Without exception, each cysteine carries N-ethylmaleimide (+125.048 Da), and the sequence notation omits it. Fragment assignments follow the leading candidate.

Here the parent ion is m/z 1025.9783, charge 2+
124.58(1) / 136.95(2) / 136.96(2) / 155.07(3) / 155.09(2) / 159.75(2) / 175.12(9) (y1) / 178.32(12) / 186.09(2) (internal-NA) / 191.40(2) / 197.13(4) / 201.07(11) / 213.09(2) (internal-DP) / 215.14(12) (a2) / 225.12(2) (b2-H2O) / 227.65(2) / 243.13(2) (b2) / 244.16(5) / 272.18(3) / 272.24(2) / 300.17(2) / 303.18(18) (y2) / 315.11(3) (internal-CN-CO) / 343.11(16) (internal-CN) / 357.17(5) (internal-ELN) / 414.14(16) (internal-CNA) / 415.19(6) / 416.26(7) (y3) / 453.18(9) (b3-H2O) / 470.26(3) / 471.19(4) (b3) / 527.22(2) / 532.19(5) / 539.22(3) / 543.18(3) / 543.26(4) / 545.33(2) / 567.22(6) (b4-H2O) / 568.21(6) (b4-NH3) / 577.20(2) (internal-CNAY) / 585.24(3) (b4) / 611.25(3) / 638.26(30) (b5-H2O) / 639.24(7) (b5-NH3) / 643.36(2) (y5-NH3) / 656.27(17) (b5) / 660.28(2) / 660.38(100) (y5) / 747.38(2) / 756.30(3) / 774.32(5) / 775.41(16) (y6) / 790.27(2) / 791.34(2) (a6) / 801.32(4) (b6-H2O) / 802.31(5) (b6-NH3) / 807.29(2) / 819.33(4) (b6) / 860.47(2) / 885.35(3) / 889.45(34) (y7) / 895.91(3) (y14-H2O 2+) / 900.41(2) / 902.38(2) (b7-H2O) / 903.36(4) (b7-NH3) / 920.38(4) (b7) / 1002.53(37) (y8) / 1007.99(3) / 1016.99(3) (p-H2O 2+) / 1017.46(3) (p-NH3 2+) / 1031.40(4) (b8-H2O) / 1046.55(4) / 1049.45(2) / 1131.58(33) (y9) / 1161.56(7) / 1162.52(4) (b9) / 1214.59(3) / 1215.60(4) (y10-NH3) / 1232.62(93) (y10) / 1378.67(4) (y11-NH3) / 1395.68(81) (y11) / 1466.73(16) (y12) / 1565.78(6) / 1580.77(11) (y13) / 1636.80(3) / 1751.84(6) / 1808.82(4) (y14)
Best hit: EICNAYTELNDPFIQR
Match probability: 99%
PTMs: only the fixed ones
Calculated monoisotopic mass: 2049.9466 Da
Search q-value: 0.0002
Precursor neutral mass: 2049.942 Da
Residues whose order the peaks leave open: E1-I2, P12-F13
Another precursor seems to contribute: LWDAGIYADADLSDSTLPK [z=2] - y2 = 244.16; b2 = 300.17; b3 = 415.19; y5 = 545.33; y7 = 747.38; y8 = 860.47; y11 = 1161.56; y15 = 1565.78; y16 = 1636.80

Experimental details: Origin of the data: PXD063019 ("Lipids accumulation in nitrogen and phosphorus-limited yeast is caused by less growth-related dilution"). The study's record names Yarrowia lipolytica and Rhodotorula toruloides. Proteins were subjected to digestion with trypsin. Fragmented using HCD.